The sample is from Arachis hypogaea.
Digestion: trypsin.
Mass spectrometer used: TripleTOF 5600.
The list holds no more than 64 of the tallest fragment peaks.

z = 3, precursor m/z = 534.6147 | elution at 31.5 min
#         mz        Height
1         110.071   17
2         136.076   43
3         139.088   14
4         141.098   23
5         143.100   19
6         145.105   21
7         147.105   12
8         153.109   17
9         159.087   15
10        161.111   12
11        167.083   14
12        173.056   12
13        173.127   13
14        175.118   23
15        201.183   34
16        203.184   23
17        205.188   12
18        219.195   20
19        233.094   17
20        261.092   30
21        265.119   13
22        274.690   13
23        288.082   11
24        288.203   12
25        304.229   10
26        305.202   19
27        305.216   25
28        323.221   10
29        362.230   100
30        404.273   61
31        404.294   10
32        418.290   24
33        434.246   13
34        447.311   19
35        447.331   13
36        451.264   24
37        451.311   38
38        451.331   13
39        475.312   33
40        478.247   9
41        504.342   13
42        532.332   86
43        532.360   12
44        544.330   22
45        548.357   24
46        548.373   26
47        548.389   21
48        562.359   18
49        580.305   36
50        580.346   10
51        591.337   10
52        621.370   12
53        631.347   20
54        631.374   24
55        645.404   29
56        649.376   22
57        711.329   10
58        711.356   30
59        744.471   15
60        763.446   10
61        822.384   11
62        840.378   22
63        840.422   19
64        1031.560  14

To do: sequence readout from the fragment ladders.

The precursor at m/z 534.6147 with charge 3+ has a neutral mass of 1600.822 Da.

y series from the C-terminal end, starting value H2O + H+ (19.018):
y1 175.118: +156.100 = R
y2 288.203: +113.085 = L/I
y3 451.264: +163.061 = Y
y4 580.305: +129.041 = E
y5 711.356: +131.051 = M
Going from the last y ion to the whole peptide (MH+): 890.47 = a stretch that the mass alone does not identify

The b series goes from the N-terminus, and its starting value is a proton (1.007):
b1 362.230: +361.223 = G with the terminal +304.21
b2 475.312: +113.082 = L/I
b3 562.359: +87.047 = S
b4 649.376: +87.017 = S

The complement of y 711.356 lies 242.10 from b 649.376: tentatively N + Q, order unknown

Sequence with mass gaps: (+304.21)-GLSS<242.10>MEYLR. Leu and Ile weigh the same, so both are written L.

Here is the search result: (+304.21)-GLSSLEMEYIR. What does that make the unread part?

The gap of 242.10 is LE, calculated 242.127.
The peptide's calculated mass is 1600.844 Da.

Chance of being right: 0.99
Matched peaks: immonium Y 136.076 | y1 175.118 | y2 288.203 | b1 362.230 | y3-17 434.246 | a2 447.331 | y3 451.264 | b2 475.312 | b3-18 544.330 | b3 562.359 | y4 580.305 | b4-18 631.374 | b4 649.376 | y5 711.356 | y6-18 822.384 | y6 840.378